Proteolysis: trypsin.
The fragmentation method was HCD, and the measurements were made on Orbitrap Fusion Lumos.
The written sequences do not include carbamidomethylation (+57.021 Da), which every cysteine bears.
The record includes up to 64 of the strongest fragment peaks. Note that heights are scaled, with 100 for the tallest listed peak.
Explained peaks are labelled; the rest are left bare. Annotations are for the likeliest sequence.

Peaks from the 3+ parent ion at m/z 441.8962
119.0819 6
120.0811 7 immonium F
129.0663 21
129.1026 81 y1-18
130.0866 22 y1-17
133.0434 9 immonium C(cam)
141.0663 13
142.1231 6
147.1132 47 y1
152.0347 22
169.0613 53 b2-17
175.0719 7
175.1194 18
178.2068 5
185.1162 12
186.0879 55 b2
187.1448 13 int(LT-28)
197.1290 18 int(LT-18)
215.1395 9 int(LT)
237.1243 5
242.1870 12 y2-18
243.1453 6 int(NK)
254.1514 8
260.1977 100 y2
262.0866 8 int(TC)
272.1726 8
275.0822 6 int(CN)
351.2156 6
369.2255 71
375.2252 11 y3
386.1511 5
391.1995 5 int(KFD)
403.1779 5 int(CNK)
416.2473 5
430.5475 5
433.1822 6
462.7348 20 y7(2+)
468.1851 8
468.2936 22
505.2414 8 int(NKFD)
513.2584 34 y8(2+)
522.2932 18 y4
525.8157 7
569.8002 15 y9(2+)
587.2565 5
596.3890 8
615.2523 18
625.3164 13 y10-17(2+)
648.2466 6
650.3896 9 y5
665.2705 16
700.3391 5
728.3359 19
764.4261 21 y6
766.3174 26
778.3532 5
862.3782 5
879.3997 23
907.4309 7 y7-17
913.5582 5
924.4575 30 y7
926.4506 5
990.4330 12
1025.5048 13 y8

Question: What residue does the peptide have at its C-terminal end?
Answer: The residue is lysine (K).

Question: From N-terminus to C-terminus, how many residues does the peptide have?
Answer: Its length is 11 residues.

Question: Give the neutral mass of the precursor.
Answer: With 1.00728 as the proton mass, (m/z − 1.00728) × 3 = 1322.667 Da.

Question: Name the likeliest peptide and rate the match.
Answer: GQLTCNKFDLK
Assignment confidence: 0.99
Probable second peptide in the scan: DSAHGFLKVPPR, charge 3, m/z 441.91; its peaks: y1 175.12, y2 272.17, y3 369.23, b5 468.19, y4 468.29, y5 596.39, b6 615.25, b7 728.34, y8 913.56